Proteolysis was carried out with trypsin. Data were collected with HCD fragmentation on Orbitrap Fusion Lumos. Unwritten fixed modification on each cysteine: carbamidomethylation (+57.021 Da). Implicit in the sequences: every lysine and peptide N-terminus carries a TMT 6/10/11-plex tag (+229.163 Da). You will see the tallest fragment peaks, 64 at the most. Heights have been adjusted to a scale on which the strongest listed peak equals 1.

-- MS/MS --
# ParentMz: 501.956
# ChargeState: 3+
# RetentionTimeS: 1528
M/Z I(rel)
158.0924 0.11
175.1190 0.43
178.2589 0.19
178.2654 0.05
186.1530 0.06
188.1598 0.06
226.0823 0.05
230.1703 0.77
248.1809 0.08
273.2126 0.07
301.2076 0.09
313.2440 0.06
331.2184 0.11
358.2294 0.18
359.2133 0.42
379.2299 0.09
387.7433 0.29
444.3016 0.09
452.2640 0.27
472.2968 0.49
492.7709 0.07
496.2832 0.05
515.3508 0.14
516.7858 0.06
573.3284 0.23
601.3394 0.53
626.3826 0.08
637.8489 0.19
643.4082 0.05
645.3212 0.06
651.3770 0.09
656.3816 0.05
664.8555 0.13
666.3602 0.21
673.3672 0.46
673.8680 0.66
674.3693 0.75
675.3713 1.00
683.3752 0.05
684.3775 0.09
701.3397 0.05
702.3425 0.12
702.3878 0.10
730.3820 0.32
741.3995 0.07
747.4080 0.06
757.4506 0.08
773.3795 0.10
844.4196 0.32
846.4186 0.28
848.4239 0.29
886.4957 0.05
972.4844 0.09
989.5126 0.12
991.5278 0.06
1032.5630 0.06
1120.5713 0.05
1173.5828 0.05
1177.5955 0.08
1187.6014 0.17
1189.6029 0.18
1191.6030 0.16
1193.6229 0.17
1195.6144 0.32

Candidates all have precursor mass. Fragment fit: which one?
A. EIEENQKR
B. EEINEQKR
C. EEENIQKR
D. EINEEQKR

EIEENQKR, option A. Matched b and y ions by option: 12 for A, 7 for B, 5 for C and 8 for D.

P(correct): 99%
Fragment assignments: 158.09 y1-17, 175.12 y1, 230.17 cleaved tag, 331.22 a1, 359.21 b1, 379.23 y4-17^2, 387.74 y4^2, 444.30 a2, 452.26 y5^2, 472.30 b2, 496.28 parent-17^3, 515.35 y2-17, 516.79 y6^2, 573.33 y7^2, 601.34 b3, 643.41 y3-17, 702.39 a4, 730.38 b4, 757.45 y4-17, 844.42 b5, 886.50 y5-17, 972.48 b6, 1032.56 y6